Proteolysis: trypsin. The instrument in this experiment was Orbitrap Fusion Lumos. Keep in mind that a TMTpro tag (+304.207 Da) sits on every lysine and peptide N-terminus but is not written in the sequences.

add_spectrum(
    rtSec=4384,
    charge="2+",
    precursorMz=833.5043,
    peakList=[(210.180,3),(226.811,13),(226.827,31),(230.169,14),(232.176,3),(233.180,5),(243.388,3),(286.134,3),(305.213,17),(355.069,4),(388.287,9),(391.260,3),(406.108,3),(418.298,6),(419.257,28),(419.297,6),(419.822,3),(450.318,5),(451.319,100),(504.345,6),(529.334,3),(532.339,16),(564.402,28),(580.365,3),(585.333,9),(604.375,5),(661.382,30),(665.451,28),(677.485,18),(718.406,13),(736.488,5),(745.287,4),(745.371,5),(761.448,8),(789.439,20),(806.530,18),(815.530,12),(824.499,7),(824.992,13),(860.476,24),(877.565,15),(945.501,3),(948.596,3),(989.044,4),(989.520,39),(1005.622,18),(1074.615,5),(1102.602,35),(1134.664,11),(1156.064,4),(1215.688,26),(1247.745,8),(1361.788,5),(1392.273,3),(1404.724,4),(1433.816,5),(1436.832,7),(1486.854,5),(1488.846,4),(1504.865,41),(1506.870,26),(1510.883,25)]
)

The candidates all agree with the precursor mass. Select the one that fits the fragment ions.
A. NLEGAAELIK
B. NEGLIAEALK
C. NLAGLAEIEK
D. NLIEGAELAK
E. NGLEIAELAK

Best fit: A
Ion matches (b and y): 18 for A, 8 for B, 7 for C, 6 for D and 6 for E.

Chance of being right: 0.99
Ions assigned:
451.32 → y1
989.52 → b7
1102.60 → b8
661.38 → b3
419.26 → b1
564.40 → y2
1215.69 → b9
860.48 → b6
789.44 → b5
677.49 → y3
806.53 → y4
1005.62 → y7
305.21 → tag ion
532.34 → b2
877.57 → y5
718.41 → b4
824.99 → precursor-NH3²⁺
1134.66 → y8
761.45 → a5
1247.75 → y9
824.50 → precursor-H2O²⁺
504.35 → a2
948.60 → y6
391.26 → a1